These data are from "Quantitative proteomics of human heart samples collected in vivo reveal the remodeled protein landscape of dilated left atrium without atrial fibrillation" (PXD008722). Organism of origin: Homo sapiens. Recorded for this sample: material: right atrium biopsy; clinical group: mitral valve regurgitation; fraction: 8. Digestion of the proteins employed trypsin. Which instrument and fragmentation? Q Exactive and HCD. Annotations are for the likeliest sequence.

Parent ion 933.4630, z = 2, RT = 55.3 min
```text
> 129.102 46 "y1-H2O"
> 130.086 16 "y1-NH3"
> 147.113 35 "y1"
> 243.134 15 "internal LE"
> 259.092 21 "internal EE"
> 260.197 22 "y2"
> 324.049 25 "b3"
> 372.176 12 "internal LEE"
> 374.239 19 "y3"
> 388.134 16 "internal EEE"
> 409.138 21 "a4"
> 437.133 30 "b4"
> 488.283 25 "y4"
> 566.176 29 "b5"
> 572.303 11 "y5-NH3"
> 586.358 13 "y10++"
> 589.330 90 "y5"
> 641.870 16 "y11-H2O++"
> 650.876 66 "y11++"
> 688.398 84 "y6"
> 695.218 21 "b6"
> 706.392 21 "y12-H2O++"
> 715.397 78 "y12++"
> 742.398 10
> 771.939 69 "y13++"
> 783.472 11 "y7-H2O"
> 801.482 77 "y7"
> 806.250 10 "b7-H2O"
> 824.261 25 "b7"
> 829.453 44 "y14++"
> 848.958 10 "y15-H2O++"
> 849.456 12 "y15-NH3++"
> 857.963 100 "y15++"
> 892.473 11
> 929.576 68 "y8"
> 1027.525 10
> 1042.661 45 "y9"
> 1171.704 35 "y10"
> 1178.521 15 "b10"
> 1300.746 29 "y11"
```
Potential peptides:
#1 C(+47.98)GDLEEELKIVTNNLK [fairly confident]
Modified residues: trioxidation on C1
Mass error: +1.4 ppm
Bond coverage: 15 of 15
Species: Homo sapiens
Order not shown by the fragments: none